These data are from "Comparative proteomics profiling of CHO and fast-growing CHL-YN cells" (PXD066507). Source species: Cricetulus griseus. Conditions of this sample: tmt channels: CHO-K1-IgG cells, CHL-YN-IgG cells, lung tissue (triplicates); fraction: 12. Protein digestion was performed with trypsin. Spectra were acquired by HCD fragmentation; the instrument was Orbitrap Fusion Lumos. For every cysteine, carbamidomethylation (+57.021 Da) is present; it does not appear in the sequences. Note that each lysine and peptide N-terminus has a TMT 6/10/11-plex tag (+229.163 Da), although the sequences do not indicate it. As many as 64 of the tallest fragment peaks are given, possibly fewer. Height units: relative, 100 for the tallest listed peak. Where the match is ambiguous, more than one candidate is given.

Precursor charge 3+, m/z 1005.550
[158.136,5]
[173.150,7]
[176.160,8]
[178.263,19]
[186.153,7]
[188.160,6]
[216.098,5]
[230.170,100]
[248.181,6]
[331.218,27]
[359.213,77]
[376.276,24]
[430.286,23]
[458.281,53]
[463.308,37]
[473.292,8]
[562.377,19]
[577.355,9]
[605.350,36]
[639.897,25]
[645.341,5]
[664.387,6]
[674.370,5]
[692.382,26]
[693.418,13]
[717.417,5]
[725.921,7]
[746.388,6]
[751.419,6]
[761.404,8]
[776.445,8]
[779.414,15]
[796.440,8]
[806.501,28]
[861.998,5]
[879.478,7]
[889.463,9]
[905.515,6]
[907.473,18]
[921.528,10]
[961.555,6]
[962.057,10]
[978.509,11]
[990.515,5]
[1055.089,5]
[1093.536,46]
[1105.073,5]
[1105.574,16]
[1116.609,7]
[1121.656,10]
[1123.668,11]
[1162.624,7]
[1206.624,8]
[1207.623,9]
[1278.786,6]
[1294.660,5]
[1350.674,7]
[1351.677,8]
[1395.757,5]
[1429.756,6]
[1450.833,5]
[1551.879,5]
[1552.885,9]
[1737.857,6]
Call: EVFSSQADLSGITGDKDLMVSK (prob. 99%)
PTMs: only the fixed ones | Elemental formula: C123[13C]12H223N28[15N]3O43S | Intensity explained: 82% | Observed mass: 3013.628 Da | Residues the ladder does not order: S10-G11, G14-D15
Identified fragments:
216.098 internal SQ
230.170 intact tag
331.218 a1
359.213 b1
376.276 y1
430.286 a2
458.281 b2
463.308 y2
473.292 internal DK
562.377 y3
577.355 a3
605.350 b3
639.897 y7^2+
645.341 internal GDKD
664.387 a4
674.370 b4-H2O
692.382 b4
693.418 y4
717.417 internal KDLM
725.921 y9^2+
751.419 a5
761.404 b5-H2O
776.445 y10^2+
779.414 b5
806.501 y5
879.478 a6
889.463 b6-H2O
907.473 b6
921.528 y6
961.555 y14^2+
962.057 y14^2+ iso1
978.509 b7
1093.536 b8
1105.073 b17^2+
1206.624 b9
1207.623 b9 iso1
1278.786 y7
1350.674 b11
1351.677 b11 iso1
1450.833 y9
1551.879 y10
1552.885 y10 iso1